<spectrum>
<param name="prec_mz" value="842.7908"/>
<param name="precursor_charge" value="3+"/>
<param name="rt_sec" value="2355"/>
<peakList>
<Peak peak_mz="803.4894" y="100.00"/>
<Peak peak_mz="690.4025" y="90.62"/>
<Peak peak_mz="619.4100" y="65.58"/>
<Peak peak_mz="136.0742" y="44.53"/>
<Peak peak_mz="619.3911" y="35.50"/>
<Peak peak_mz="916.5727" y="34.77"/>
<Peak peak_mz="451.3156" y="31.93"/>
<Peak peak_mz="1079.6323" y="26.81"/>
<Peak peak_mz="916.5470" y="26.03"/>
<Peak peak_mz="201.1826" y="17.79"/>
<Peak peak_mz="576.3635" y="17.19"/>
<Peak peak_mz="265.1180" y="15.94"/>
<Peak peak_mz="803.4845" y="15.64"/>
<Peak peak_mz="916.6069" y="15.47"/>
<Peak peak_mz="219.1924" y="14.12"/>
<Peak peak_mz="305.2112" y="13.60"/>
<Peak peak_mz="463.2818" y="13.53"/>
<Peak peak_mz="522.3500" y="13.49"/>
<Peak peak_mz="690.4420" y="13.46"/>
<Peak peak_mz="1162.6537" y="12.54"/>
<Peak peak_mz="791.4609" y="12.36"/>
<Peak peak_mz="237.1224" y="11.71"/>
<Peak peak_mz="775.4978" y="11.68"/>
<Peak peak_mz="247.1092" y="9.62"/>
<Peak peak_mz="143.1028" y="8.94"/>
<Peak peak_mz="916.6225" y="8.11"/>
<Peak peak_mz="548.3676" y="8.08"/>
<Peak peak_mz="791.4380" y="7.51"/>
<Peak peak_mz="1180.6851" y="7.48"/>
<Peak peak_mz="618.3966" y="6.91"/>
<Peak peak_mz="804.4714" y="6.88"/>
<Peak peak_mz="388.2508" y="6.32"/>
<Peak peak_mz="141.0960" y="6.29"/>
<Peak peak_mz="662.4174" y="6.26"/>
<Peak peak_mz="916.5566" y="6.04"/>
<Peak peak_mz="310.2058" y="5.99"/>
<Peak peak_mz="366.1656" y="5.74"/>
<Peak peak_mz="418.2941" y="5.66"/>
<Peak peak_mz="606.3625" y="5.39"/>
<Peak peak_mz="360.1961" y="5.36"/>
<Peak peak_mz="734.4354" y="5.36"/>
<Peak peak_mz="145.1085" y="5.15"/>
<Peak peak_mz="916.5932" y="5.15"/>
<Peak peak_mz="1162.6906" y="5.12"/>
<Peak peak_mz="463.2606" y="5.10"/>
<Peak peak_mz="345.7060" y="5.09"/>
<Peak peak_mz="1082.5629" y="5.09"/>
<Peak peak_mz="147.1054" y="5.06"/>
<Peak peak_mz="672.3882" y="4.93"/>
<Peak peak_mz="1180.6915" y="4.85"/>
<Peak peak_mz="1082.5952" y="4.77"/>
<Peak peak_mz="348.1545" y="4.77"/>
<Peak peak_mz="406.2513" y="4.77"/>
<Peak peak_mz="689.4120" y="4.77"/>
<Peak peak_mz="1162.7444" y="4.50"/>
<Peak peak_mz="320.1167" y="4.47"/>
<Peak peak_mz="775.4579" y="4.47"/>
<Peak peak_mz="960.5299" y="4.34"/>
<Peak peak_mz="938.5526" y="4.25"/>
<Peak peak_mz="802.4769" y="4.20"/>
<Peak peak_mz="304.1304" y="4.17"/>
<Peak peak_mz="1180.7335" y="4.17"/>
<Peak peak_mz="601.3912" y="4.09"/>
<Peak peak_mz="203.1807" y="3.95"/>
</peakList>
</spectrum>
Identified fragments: 451.32 [y1]; 522.35 [y2]; 619.41 [y3]; 310.21 [y3++]; 734.44 [y4]; 791.46 [y5]; 1082.56 [y8]; 463.28 [b2]; 576.36 [b3]; 690.40 [b4]; 803.49 [b5]; 916.57 [b6]; 1079.63 [b7]; 1180.69 [b8]; 601.39 [y3-H2O]; 672.39 [b4-H2O]; 1162.69 [b8-H2O]; 548.37 [a3]; 775.50 [a5]; 237.12 [internal YT-CO]; 265.12 [internal YT]; 348.15 [internal TYT-H2O]; 366.17 [internal TYT]; 136.07 [Y immonium]; 305.21 [cleaved tag]
Possible sequences:
1. [iTRAQ8plex]-TGINILYTYTGSFGDPAK[iTRAQ8plex] [99%]
PTMs: an iTRAQ 8-plex tag on the N-terminus and an iTRAQ 8-plex tag on K18 | Molecular formula: C102[13C]14H180N26[15N]2O34 | Monoisotopic mass: 2525.3627 Da | Mass error: -4.8 ppm | Backbone bonds with an ion: 13 of 17 | Protein match: ABC transporter substrate-binding protein (TEU_08830, A0A097QVC5) | Species: Thermococcus eurythermalis | Order not shown by the fragments: T1-G2, Y9-T10, G11-F13

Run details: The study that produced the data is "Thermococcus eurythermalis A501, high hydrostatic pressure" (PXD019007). organism=Thermococcus eurythermalis. Experimental condition: strain: A501; material: cells; medium: Thermococcales rich medium; genome: CP008887-CP008888. Proteins were digested with trypsin. Data were collected on TripleTOF 5600.